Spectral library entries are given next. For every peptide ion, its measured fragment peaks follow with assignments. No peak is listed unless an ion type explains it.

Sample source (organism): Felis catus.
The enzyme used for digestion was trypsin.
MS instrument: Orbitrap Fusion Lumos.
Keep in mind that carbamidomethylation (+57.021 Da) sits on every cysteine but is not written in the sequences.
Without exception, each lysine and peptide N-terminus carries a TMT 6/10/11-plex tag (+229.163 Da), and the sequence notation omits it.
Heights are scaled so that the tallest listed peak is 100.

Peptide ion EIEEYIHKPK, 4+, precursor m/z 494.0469
102.055 12 imm E
110.071 53 imm H
136.075 42 imm Y
230.170 81 whole tag
237.167 13 y2 2+
359.214 8 b1
376.276 43 y1
415.797 44 y3 2+
455.318 9 y2-H2O
472.293 10 b2
473.328 100 y2
484.326 76 y4 2+
500.953 16 b8 3+
540.869 13 y5 2+
601.340 23 b3
622.397 10 y6 2+
702.383 13 a4
730.382 70 b4
893.445 55 b5
1006.527 25 b6
Chance of being right: 0.99

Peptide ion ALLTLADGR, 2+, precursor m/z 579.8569
112.087 7 imm R-NH3
157.133 18 internal-LA-CO
158.092 11 y1-NH3
175.119 23 y1
185.128 24 internal-LA
215.113 4 y2-NH3
230.170 33 whole tag
232.140 100 y2
273.212 8 a1
301.207 17 b1
330.142 8 y3-NH3
347.168 4 y3
386.296 4 a2
399.257 4 internal-LTLA
414.291 16 b2
527.375 16 b3
570.849 7 p-H2O 2+
610.411 5 b4-H2O
628.421 25 b4
632.334 9 y6
723.495 6 b5-H2O
741.505 15 b5
745.419 6 y7
812.542 10 b6
858.499 15 y8
927.567 61 b7
Chance of being right: 0.99

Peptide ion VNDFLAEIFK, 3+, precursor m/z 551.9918
102.055 58 imm E
120.081 100 imm F
230.170 69 whole tag
376.275 92 y1
523.346 90 y2
558.308 79 b3
705.377 74 b4
818.469 52 b5
889.500 68 b6
Chance of being right: 0.99

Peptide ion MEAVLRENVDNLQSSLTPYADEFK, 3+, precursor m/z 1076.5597
230.170 51 whole tag
376.276 30 y1
523.347 30 y2
652.387 45 y3
693.865 89 b10 2+
750.887 42 b11 2+
767.411 28 y4
838.451 36 y5
871.458 77 b13 2+
914.976 34 b14 2+
949.481 41 b15-H2O 2+
958.492 36 b15 2+
1001.508 19 y6
1015.034 23 b16 2+
1065.549 32 b17 2+
1098.567 100 y7
Chance of being right: 0.99

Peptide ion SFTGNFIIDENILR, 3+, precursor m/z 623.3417
120.080 46 imm F
172.072 2 internal-GN
175.119 12 y1
229.118 3 internal-ID
230.170 4 whole tag
244.092 3 internal-EN
245.076 2 internal-DE
271.176 3 y2-NH3
288.203 4 y2
317.202 4 b1
357.177 2 internal-ENI
359.120 6 internal-DEN
401.287 2 y3
436.276 3 a2
464.270 9 b2
472.203 6 internal-IDEN
498.302 2 y4-NH3
515.330 12 y4
547.307 2 b3-H2O
565.318 14 b3
604.329 2 b4-H2O
626.361 4 y5-H2O
644.372 31 y5
708.387 15 a5
718.371 1 b5-H2O
736.382 100 b5
742.374 2 y6-NH3
759.398 48 y6
854.466 2 y7-H2O
855.455 28 y7-NH3
865.438 2 b6-H2O
866.429 1 b6-NH3
872.482 82 y7
883.449 55 b6
968.539 2 y8-NH3
979.504 2 b7-NH3
985.566 17 y8
996.532 9 b7
1132.634 2 y9
Chance of being right: 0.99

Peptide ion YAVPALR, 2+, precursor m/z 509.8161
112.087 11 imm R-NH3
158.092 20 y1-NH3
175.119 100 y1
230.170 94 whole tag
271.176 14 y2-NH3
393.236 10 b1
439.267 16 y4-NH3
456.296 11 y4
464.270 31 b2
500.816 24 p-H2O 2+
563.339 51 b3
626.404 17 y6
731.436 51 b5
844.518 18 b6
Chance of being right: 0.90